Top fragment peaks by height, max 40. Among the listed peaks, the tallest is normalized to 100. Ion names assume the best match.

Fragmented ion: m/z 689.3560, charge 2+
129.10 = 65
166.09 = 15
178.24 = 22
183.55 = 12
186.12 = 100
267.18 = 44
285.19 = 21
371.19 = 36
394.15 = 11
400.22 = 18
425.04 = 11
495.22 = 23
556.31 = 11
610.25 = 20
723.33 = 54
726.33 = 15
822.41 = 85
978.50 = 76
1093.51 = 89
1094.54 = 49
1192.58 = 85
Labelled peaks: y4 (495.22) | y5 (610.25) | y6 (723.33) | y7 (822.41) | y9 (978.50) | y10 (1093.51) | y11 (1192.58) | b2 (186.12) | b3 (285.19) | b4 (400.22) | b6 (556.31) | y1-H2O (129.10) | b3-H2O (267.18) | VN[Deamidated]GV internal (371.19)
Proposed sequence: GKVN[Deamidated]GVVLDSC[Carbamidomethyl]TK (confidence 99%)
Mass error: +0.3 ppm
Bond coverage: 7 of 12
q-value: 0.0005
Order not shown by the fragments: G1-K2, G5-V6, S10-K13

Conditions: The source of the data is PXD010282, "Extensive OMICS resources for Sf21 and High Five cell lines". The study covers Spodoptera frugiperda and Trichoplusia ni. The sample: strain: High Five; material: cells; extract: tryptic peptides, high pH reversed-phase prefractionated; method: MaxQuant Andromeda peak list, HCD FTMS. Digestion enzyme: trypsin. Charge deconvolution was applied to those fragments whose charge was readable.